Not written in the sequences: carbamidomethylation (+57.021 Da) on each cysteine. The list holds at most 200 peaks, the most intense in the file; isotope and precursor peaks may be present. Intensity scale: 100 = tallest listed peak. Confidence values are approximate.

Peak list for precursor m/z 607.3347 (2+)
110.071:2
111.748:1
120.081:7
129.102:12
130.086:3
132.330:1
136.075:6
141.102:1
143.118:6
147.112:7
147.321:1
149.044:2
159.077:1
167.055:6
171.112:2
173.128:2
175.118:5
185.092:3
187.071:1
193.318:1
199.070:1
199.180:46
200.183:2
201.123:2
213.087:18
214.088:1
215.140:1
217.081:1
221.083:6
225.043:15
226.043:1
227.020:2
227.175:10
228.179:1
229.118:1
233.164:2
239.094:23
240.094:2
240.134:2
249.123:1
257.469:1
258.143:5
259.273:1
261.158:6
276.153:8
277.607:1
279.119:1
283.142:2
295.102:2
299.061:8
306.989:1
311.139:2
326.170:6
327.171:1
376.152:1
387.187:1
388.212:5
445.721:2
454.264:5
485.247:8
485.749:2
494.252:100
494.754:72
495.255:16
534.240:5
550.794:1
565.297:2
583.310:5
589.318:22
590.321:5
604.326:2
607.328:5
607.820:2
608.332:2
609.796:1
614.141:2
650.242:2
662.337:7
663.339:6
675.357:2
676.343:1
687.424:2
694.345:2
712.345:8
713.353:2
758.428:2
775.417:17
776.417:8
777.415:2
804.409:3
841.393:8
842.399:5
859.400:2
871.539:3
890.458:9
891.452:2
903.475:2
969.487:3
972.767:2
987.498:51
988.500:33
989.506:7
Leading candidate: LIPDIKEEEK, 99%
Modified residues: none; Elemental formula: C54H92N12O19; Monoisotopic mass: 1212.6602 Da; Error: -4.4 ppm; Explained intensity: 69%; Bond coverage: 8 of 9; From protein: UDP-glucuronosyltransferase 3A1 (UGT3A1, Q6NUS8); Species: Homo sapiens; Precursor neutral mass: 1212.655 Da; Residues whose order the peaks leave open: none
Annotation:
- y(1)-H2O, 129.102
- y(1)-NH3, 130.086
- y(1), 147.112
- internal-PD-CO, 185.092
- a(2), 199.180
- a(2) isotope, 200.183
- internal-DI-CO, 201.123
- internal-PD, 213.087
- internal-PD isotope, 214.088
- b(2), 227.175
- b(2) isotope, 228.179
- internal-DI, 229.118
- y(2)-H2O, 258.143
- y(2), 276.153
- internal-IPD, 326.170
- internal-IPD isotope, 327.171
- y(3)-H2O, 387.187
- y(6)²⁺, 388.212
- y(7)²⁺, 445.721
- internal-PDIK, 454.264
- y(8)-H2O²⁺, 485.247
- y(8)-H2O²⁺ isotope, 485.749
- y(8)²⁺, 494.252
- y(8)²⁺ isotope, 494.754
- y(8)²⁺ 2nd isotope, 495.255
- y(4), 534.240
- y(9)²⁺, 550.794
- internal-PDIKE, 583.310
- y(5), 662.337
- y(5) isotope, 663.339
- internal-PDIKEE, 712.345
- internal-PDIKEE isotope, 713.353
- y(6), 775.417
- y(6) isotope, 776.417
- y(6) 2nd isotope, 777.415
- y(8)-H2O, 969.487
- y(8), 987.498
- y(8) isotope, 988.500
- y(8) 2nd isotope, 989.506

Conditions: The sample was obtained from Homo sapiens. Fragmentation by HCD.